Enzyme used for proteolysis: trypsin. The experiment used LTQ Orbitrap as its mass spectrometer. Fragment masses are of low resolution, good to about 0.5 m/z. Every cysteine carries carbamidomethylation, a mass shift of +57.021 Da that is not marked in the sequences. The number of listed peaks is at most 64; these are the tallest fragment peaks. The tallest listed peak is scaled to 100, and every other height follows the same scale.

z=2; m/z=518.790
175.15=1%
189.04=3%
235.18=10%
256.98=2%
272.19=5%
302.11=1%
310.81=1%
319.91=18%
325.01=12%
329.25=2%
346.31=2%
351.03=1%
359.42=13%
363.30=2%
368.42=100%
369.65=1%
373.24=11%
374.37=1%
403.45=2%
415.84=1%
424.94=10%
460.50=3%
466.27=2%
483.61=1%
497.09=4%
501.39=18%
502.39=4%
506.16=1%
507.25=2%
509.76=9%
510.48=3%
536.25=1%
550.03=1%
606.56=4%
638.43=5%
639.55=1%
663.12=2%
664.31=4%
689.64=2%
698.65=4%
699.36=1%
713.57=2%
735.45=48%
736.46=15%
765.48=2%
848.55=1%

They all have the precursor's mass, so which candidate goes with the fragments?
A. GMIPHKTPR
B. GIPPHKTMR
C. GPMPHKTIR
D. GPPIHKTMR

Chosen: A (GMIPHKTPR). Matches (b and y ions) = 15 for A, 2 for B, 2 for C and 2 for D.

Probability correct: 99%
What each peak is: y1 = 175.15; y2 = 272.19; y3 = 373.24; y4 = 501.39; y5 = 638.43; y5^2 = 319.91; y6 = 735.45; y6^2 = 368.42; y7^2 = 424.94; b2 = 189.04; b6 = 664.31; y6-H2O^2 = 359.42; precursor-H2O^2 = 509.76; y3 isotope = 374.37; y4 isotope = 502.39; y5 isotope = 639.55; y6 isotope = 736.46